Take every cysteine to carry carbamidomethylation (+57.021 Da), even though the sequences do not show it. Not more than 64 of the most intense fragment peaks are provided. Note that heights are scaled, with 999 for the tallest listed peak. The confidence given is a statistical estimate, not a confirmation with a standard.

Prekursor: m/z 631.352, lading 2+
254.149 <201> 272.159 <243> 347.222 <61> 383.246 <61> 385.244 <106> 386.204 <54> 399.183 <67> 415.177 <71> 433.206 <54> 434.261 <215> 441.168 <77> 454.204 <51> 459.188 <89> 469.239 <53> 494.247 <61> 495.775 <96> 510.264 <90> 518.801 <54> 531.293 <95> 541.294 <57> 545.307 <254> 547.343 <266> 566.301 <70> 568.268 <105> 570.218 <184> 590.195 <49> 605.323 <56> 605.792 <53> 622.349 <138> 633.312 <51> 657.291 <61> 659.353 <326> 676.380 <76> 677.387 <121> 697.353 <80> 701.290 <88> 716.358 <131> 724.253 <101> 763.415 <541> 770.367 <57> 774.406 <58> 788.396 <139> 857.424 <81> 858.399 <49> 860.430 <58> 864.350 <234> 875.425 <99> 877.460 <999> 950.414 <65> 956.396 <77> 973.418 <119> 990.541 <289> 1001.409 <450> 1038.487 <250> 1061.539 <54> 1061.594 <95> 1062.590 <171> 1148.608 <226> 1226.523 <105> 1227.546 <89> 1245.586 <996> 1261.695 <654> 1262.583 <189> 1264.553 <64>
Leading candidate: LSALNSEISSLK
Match confidence: very high, 99%
PTMs: none; Theoretical neutral mass: 1260.6925 Da
Interpreted peaks:
254.149 → b3-H2O
272.159 → b3
347.222 → y3
385.244 → b4
386.204 → int(SALN)
434.261 → y4
495.775 → y9^2+
531.293 → y10^2+
547.343 → y5
566.301 → y11-NH3^2+
622.349 → precursor-H2O^2+
659.353 → y6-NH3
676.380 → y6
697.353 → b7-H2O
763.415 → y7
860.430 → y8-NH3
877.460 → y8
990.541 → y9
1148.608 → y11
1261.695 → precursor

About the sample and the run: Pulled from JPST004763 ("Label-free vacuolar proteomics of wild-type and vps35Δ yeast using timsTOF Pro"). Taxon: Saccharomyces cerevisiae. Experimental condition: strain: BY4741; material: isolated vacuoles; genotype: vps35 deletion; time: stationary phase. Enzyme: trypsin. Run on timsTOF Pro.